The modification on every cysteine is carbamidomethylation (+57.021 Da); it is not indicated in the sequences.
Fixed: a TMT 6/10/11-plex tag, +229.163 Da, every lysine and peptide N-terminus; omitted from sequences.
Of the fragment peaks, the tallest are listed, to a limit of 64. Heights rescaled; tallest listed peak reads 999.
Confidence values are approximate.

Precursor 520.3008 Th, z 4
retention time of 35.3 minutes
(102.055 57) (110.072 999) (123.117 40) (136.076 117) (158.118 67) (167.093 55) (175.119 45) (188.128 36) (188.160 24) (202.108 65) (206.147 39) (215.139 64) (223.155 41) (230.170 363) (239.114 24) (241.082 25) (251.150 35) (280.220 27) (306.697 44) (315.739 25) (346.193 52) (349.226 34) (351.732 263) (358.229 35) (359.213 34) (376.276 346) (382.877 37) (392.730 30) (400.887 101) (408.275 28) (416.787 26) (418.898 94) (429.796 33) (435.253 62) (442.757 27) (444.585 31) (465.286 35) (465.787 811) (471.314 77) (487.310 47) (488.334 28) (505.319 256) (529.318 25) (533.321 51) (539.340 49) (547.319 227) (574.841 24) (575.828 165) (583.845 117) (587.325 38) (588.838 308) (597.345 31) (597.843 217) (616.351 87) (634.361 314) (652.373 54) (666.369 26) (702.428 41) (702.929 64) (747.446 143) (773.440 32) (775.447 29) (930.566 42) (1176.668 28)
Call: KDLDYTHLEEK
P(correct): 0.99
Chemical formula: C85[13C]12H155N18[15N]3O28
Monoisotopic mass: 2077.1664 Da
Backbone bonds with an ion: 9 of 10
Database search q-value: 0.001
Protein match: Early endosome antigen 1 (Eea1, Q8BL66)
Protein positions: 314-324
Peak labels: immonium H = 110.07 | b4²⁺ = 465.79 | intact tag = 230.17 | y1 = 376.28 | y3 = 634.36 | b6-H2O²⁺ = 588.84 | b2²⁺ = 351.73 | y2 = 505.32 | b5²⁺ = 547.32 | b6²⁺ = 597.84 | y4 = 747.45 | immonium Y = 136.08 | y3-H2O = 616.35 | immonium E = 102.06 | y2-H2O = 487.31 | b4 = 930.57 | internal HL-CO = 223.16 | internal HL = 251.15 | b7³⁺ = 444.59 | b3²⁺ = 408.28 | b6-H2O = 1176.67 | y5²⁺ = 442.76 | b7²⁺ = 666.37 | internal TH = 239.11

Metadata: Derived from Mus musculus. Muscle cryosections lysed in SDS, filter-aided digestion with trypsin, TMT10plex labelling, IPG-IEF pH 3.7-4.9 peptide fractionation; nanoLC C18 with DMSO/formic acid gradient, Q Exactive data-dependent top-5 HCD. Sample details: strain: C57BL/6 background; material: tibialis anterior muscle; health: mixed: healthy and Duchenne muscular dystrophy models; time: 16 weeks of age; multiplexed genotypes: wild type, mdx, mdx52 (3 mice each); fraction: IEF fraction 67. The protein sample was treated with trypsin for digestion. These are HCD spectra acquired on Q Exactive.